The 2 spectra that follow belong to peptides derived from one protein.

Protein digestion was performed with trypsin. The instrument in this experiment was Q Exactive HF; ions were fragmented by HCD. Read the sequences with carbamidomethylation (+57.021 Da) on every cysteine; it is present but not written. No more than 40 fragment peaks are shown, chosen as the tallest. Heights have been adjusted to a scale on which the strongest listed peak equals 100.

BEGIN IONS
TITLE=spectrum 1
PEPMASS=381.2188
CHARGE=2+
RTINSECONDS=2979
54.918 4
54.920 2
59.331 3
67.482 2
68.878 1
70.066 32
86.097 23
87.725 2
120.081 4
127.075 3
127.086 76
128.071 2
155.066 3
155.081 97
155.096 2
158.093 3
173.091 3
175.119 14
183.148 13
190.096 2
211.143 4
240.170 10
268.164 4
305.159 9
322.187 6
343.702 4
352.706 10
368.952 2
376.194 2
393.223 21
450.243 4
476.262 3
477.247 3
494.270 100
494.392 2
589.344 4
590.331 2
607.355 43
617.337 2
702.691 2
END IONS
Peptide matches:
- GPITAFR (confidence 0.99)
Fragment ions: 70.066 immonium P | 86.097 immonium L/I | 120.081 immonium F | 127.086 a2 | 155.081 b2 | 158.093 y1-NH3 | 173.091 internal TA | 175.119 y1 | 183.148 internal PI-CO | 211.143 internal PI | 240.170 a3 | 268.164 b3 | 305.159 y2-NH3 | 322.187 y2 | 343.702 y6-H2O++ | 352.706 y6++ | 376.194 y3-NH3 | 393.223 y3 | 476.262 y4-H2O | 477.247 y4-NH3 | 494.270 y4 | 589.344 y5-H2O | 590.331 y5-NH3 | 607.355 y5

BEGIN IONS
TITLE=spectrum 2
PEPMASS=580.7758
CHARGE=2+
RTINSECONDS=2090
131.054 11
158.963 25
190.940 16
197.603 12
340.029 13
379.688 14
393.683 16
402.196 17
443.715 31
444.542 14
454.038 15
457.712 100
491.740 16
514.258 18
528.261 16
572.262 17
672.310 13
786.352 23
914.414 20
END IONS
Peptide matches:
- RFSHSGNQLD (confidence 0.98)
Fragment ions: 393.683 b7++ | 457.712 b8++ | 514.258 b9++ | 528.261 b4 | 572.262 precursor-NH3++ | 672.310 b6 | 786.352 b7 | 914.414 b8

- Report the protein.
  Zymogen granule membrane protein 16 (Zg16, Q8K0C5, Mus musculus).

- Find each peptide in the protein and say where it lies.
  RFSHSGNQLD (37-46), GPITAFR (47-53).

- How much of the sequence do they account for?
  17 of its 167 residues (10%).